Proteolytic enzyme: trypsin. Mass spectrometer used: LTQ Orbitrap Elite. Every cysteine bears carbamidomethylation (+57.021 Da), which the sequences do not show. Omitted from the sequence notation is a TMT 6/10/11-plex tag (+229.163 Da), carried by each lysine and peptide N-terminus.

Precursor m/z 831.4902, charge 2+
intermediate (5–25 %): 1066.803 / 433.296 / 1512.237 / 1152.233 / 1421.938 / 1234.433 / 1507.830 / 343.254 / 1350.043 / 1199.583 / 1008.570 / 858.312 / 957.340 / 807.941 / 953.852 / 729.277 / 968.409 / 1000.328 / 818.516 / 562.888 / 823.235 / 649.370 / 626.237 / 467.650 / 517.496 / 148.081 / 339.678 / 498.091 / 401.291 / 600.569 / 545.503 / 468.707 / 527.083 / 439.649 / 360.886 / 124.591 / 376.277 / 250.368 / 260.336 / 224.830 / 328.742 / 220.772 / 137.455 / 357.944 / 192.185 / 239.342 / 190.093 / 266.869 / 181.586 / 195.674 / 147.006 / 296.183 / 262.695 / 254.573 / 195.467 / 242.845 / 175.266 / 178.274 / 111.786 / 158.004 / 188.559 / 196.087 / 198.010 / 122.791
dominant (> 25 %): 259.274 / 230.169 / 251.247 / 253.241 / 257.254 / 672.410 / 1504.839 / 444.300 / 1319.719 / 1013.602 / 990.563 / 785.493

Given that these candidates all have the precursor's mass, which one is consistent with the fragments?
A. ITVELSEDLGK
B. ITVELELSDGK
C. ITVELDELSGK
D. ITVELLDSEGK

Choice D (ITVELLDSEGK). Count of matched b and y ions: 8 for A, 8 for B, 8 for C and 10 for D.

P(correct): 0.99
Assigned peaks: {"cleaved tag": 230.169, "b1": 343.254, "y1": 376.277, "y2": 433.296, "b2": 444.300, "y4": 649.370, "b4": 672.410, "b5": 785.493, "y7": 990.563, "b7": 1013.602, "y10": 1319.719}